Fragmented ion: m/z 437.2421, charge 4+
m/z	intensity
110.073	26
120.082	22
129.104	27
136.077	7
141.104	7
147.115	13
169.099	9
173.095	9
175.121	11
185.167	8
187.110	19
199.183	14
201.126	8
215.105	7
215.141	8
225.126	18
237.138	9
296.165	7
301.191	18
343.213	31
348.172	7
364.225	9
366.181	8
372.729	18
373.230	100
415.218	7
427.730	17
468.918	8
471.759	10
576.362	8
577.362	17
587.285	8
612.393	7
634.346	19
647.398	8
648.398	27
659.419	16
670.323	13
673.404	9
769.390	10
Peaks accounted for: 175.121 y1; 343.213 y3; 587.285 y5; 415.218 y8^2; 471.759 y9^2; 634.346 y12^2; 468.918 y13^3; 225.126 b2-H2O; 215.141 a2; 348.172 internal EVH-H2O; 366.181 internal EVH; 110.073 imm H
First choice: IEVHPLDIGGKEDPAR, probability 90%
Formula: C76H124N22O25
Precursor mass error: +16.3 ppm
Matched intensity: 27%
Bond coverage: 7 of 15
From protein: L-arabinose isomerase (araA, A0AB35G1H1)
Location: 363-378
Species: Leuconostoc gelidum
Precursor neutral mass: 1744.939 Da
Residues whose order the peaks leave open: I1-V3, P5-D7, G9-K11, E12-D13, P14-A15

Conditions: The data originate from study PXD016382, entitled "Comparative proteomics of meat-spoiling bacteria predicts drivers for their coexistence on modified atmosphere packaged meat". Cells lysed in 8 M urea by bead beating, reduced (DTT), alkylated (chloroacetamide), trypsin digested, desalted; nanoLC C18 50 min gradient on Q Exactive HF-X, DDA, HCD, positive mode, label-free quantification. Recorded for this sample: material: bacterial cells; medium: meat simulation medium; time: exponential growth phase. Protease: trypsin. Spectra were recorded on Q Exactive HF-X using HCD fragmentation.